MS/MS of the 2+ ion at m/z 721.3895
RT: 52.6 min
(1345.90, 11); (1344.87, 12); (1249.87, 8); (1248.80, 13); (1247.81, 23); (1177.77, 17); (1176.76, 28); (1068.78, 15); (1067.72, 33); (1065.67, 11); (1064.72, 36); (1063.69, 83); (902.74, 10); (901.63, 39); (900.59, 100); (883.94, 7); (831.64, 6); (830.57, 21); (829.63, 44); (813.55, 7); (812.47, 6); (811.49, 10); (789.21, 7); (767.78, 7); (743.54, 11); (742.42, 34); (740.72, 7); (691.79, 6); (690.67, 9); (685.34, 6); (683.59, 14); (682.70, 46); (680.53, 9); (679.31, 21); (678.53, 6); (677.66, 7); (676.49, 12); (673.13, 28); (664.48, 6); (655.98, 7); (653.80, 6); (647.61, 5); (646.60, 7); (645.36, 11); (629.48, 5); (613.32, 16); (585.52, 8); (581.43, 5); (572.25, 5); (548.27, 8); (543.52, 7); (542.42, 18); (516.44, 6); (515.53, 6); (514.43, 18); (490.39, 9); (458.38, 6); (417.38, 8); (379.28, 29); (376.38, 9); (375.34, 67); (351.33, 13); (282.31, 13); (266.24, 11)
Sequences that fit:
1) PPALYAEPLDSLR (99%)
Modified residues: none | Formula: C66H104N16O20 | Precursor error: +2.2 ppm | Cleavages seen: 9 of 12 | Organism: Homo sapiens
Identified fragments:
- y3, 375.34
- y4, 490.39
- y7, 829.63
- y8, 900.59
- y9, 1063.69
- y10, 1176.76
- y11, 1247.81
- y12, 1344.87
- y12²⁺, 673.13
- b3, 266.24
- b4, 379.28
- b5, 542.42
- b6, 613.32
- b7, 742.42
- b10, 1067.72
- y7-H2O, 811.49
- a4, 351.33
- a5, 514.43
- y5-H2O or a6, 585.52
- y3 isotope, 376.38
- b5 isotope, 543.52
- b7 isotope, 743.54
- y7 isotope, 830.57
- y8 isotope, 901.63
- y9 isotope, 1064.72
- b10 isotope, 1068.78
- y10 isotope, 1177.77
- y11 isotope, 1248.80
- y12 isotope, 1345.90

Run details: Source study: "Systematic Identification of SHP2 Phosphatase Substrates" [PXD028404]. Sample: Homo sapiens. The study identifies direct substrates of the tyrosine phosphatase SHP2 (PTPN11) by combining three phosphoproteomic experiments in SHP2-knockout HEK293 cells re-expressing wild-type or substrate-trapping (C459S/D425A) SHP2 after EGF stimulation. The experiments are pull-down of the trapping mutant complex, global phosphotyrosine profiling, and an in vitro dephosphorylation assay of vanadate-released trapped substrates. DOK1 pull-downs were used for validation. The proteins were cleaved with trypsin. Acquired on LTQ Orbitrap Velos with CID. Expect fragment mass errors of up to 0.5 m/z.